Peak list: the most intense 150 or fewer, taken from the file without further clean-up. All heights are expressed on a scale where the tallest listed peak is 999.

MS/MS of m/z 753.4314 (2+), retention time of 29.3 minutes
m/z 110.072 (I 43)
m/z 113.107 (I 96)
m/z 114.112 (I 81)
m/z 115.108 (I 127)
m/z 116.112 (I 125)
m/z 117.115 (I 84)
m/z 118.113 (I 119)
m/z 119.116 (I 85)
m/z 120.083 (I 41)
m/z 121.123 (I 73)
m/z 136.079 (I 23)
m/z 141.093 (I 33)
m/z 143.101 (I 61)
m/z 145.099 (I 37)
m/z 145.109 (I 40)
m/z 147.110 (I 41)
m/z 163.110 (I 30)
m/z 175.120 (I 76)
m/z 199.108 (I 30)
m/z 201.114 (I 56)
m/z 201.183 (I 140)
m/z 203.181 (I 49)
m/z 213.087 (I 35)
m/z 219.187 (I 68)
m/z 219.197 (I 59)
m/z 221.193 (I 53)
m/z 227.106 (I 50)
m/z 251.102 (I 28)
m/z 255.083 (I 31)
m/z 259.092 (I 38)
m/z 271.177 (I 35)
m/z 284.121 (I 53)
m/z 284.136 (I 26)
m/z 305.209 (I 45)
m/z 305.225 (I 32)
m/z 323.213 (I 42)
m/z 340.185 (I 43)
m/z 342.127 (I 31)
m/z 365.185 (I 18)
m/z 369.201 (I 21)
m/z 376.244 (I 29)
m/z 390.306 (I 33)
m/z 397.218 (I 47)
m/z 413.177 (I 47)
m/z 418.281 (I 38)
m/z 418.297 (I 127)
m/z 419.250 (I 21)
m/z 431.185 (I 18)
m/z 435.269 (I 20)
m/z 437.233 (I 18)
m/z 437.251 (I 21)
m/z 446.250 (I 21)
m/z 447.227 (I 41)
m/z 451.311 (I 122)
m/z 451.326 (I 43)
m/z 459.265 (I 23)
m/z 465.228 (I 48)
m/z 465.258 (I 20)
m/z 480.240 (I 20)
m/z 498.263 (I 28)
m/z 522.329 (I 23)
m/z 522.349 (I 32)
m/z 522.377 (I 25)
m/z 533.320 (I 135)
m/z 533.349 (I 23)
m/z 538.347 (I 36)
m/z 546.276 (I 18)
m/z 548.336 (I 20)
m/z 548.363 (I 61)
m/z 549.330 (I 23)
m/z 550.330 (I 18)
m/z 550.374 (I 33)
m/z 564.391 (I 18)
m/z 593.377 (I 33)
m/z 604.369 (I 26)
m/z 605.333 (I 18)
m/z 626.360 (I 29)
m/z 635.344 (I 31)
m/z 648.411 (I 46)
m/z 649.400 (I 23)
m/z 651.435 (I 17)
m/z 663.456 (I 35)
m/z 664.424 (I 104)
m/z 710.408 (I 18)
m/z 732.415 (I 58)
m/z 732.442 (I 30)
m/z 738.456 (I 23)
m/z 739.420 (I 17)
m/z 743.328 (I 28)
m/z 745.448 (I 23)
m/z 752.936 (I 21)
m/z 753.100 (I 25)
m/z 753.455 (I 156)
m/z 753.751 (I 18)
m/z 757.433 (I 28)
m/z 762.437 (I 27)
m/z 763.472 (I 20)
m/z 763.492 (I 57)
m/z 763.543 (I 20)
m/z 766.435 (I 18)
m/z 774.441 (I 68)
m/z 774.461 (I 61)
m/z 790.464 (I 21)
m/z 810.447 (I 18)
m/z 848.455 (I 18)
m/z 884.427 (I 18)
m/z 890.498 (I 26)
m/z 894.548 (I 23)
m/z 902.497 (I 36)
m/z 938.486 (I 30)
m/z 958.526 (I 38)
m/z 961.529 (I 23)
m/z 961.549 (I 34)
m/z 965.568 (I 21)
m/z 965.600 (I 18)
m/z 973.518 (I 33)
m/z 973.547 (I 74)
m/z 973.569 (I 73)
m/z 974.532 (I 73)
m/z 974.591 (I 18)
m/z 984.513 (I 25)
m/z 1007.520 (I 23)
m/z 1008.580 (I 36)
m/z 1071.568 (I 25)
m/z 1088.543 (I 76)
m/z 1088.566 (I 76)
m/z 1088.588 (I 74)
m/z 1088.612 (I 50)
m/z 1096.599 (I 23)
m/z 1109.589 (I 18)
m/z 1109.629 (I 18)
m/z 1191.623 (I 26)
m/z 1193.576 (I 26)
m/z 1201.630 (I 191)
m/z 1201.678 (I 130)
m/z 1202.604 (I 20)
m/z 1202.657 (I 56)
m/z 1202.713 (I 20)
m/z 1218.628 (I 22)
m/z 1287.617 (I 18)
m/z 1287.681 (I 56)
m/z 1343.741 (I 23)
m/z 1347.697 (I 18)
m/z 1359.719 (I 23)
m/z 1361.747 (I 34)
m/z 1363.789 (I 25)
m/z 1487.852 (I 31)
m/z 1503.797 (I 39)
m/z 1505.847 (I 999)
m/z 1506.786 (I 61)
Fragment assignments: y1 175.120 | y3 435.269 | y4 548.363 | y6 774.441 | y7 902.497 | y8 973.547 | y9 1088.566 | b1 418.297 | b2 533.320 | b3 604.369 | b4 732.415 | b6 958.526 | y2-17 271.177 | y6-17 757.433 | y9-17 1071.568 | b8-17 1201.630 | a1 390.306 | reporter ion 113.107 | reporter ion 114.112 | reporter ion 115.108 | reporter ion 116.112 | reporter ion 117.115 | reporter ion 118.113 | reporter ion 119.116 | reporter ion 121.123
Proposed sequence: (+304.21)-LDAQPELFIR
Assignment confidence: 0.99
Also possible: none in contention
Mods: an iTRAQ 8-plex tag on the N-terminus; Intensity explained: 26%; Backbone bonds with an ion: 7 of 9; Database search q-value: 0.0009; Measured neutral mass: 1504.848 Da; Stretches of unproven order: P5-E6, F8-I9

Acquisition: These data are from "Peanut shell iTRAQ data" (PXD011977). The biological source of the sample is Arachis hypogaea. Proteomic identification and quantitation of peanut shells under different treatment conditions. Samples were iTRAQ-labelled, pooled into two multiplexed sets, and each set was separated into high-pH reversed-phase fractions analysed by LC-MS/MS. The sample: run type: fraction series; material: shell; extract: high-pH reversed-phase peptide fraction; itraq channels: mixed treatment conditions. The digest was prepared with trypsin. Measured on TripleTOF 5600.